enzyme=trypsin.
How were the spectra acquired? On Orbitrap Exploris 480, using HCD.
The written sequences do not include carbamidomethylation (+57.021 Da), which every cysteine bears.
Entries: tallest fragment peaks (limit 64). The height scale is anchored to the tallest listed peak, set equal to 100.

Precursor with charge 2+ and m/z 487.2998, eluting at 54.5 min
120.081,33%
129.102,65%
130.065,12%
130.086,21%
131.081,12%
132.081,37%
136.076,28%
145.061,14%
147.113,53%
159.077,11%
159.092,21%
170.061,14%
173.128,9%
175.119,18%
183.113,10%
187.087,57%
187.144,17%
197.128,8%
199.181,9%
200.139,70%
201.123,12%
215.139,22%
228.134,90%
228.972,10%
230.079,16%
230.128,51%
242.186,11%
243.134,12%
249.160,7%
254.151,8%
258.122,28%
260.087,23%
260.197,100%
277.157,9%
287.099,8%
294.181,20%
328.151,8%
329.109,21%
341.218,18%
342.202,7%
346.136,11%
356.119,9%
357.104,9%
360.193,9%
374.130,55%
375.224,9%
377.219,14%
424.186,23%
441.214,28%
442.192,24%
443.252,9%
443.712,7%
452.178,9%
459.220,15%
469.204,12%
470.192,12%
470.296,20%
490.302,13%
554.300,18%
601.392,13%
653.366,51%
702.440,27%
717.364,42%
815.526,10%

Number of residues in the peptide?
Its length is 9 residues.

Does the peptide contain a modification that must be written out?
No modifications to list.

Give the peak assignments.
129.102 (y1-H2O+), 130.086 (y1-NH3+), 131.081 (a2+), 147.113 (y1+), 159.077 (b2+), 242.186 (y2-H2O+), 254.151 (b3-H2O+), 260.197 (y2+), 375.224 (y3+), 470.296 (y4-H2O+), 601.392 (y5+), 702.440 (y6+), 815.526 (y7+)

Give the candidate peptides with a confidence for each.
1) GTLTILDIK - 0.99